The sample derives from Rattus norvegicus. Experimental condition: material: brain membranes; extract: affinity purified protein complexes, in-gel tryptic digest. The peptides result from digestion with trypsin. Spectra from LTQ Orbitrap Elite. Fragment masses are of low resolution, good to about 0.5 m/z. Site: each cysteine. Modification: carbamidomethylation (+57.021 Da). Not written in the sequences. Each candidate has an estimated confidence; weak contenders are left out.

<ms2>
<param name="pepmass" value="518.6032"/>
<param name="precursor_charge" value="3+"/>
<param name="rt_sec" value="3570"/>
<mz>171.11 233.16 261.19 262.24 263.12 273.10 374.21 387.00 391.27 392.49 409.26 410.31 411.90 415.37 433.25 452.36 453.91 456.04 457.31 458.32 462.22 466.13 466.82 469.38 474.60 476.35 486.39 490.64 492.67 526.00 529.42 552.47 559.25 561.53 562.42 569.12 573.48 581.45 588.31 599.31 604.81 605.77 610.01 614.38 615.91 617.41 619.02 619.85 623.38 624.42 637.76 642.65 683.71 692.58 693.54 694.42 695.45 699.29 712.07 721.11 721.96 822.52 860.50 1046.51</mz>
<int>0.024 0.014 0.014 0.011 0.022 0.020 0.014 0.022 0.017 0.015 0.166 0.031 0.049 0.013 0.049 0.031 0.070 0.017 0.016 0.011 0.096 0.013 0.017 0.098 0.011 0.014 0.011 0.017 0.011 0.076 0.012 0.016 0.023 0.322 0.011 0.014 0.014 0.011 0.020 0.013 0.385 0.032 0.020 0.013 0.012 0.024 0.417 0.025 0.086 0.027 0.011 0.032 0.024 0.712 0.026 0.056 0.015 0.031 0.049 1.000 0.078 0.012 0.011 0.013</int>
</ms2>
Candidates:
  LGFDAIDKADVFSR (0.99)
Theoretical neutral mass: 1552.7886 Da
Precursor mass error: -0.5 ppm
Matched intensity: 73%
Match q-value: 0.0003
Protein: Splicing factor, arginine/serine-rich 14 (Predicted) (Sugp2, A6KA71)
Protein positions: 304-317
Precursor neutral mass: 1552.788 Da
Residues the ladder does not order: D10-V11, F12-R14
Marked peaks: y3+ (409.26), y5+ (623.38), y6+ (694.42), y7+ (822.52), y7++ (411.90), y8++ (469.38), y9++ (526.00), y10++ (561.53), y11++ (619.02), y12++ (692.58), y12+++ (462.22), y13++ (721.11), b2+ (171.11), b4+ (433.25), b6+ (617.41), y11-H2O++ (610.01), y13-H2O++ (712.07), y3+ isotope (410.31), y5+ isotope (624.42), y6+ isotope (695.45)